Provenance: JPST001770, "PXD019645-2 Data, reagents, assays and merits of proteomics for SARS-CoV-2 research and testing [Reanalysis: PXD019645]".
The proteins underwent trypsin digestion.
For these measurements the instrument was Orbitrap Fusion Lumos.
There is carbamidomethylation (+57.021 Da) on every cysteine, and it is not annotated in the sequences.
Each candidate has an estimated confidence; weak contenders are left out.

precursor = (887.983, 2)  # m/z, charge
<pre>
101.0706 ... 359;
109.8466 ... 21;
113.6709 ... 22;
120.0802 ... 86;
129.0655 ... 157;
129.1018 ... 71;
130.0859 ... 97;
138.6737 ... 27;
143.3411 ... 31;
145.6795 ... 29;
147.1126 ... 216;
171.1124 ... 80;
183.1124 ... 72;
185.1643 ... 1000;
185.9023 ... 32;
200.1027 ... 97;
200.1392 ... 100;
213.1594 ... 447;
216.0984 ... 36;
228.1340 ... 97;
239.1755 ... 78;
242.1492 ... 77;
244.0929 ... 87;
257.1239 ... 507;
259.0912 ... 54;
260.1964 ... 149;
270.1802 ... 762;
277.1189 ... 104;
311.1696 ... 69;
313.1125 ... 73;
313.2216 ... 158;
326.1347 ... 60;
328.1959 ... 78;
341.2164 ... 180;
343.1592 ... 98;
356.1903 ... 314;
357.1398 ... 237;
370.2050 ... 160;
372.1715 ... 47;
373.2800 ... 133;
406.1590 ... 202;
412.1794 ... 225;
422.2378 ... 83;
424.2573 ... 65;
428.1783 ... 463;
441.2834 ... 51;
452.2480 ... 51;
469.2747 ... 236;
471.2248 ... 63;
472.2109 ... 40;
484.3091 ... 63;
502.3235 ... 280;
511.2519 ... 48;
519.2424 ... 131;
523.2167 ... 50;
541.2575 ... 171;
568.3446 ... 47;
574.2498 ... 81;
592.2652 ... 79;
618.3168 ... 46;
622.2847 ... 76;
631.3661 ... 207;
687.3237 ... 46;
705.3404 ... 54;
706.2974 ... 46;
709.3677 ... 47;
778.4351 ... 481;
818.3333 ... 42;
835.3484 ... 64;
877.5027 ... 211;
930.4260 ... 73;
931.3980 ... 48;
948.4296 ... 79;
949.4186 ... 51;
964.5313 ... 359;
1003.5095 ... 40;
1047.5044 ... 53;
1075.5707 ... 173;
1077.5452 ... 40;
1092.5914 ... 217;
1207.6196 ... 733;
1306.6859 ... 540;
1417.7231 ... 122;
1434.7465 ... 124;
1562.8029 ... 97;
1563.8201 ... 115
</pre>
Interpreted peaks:
* 185.1643 = a2
* 270.1802 = b3
* 1207.6196 = y10
* 1306.6859 = y11
* 257.1239 = internal GAQ
* 778.4351 = y6
* 213.1594 = b2
* 101.0706 = Q immonium
* 964.5313 = y8
* 356.1903 = internal GAQV
* 502.3235 = y4
* 469.2747 = b5
* 1092.5914 = y9
* 147.1126 = y1
* 877.5027 = y7
* 631.3661 = y5
* 406.1590 = internal FEE
* 341.2164 = b4
* 1075.5707 = y9-NH3
* 370.2050 = internal IGAQ
* 313.2216 = a4
* 129.0655 = internal GA
* 260.1964 = y2
* 373.2800 = y3
* 519.2424 = internal FEEL
* 1434.7465 = y12
* 1417.7231 = y12-NH3
* 277.1189 = internal FE
* 200.1392 = internal QV-CO
* 343.1592 = internal QVD
* 200.1027 = internal AQ
* 228.1340 = internal QV
* 130.0859 = y1-NH3
* 1562.8029 = y14
* 244.0929 = internal DQ
* 120.0802 = F immonium
* 171.1124 = internal IG
* 242.1492 = internal IGA
* 129.1018 = y1-H2O
* 484.3091 = y4-H2O
* 259.0912 = internal EE
* 452.2480 = b5-NH3
* 441.2834 = a5
* 568.3446 = b6
* 709.3677 = y12-NH3²⁺
* 216.0984 = internal QS
Candidates: {"VIGAQVDQSVFEELIK": "99%"}
Elemental formula: C80H131N19O26 | Theoretical neutral mass: 1773.9513 Da | Share of listed intensity explained: 76% | Cleavages seen: 14 of 15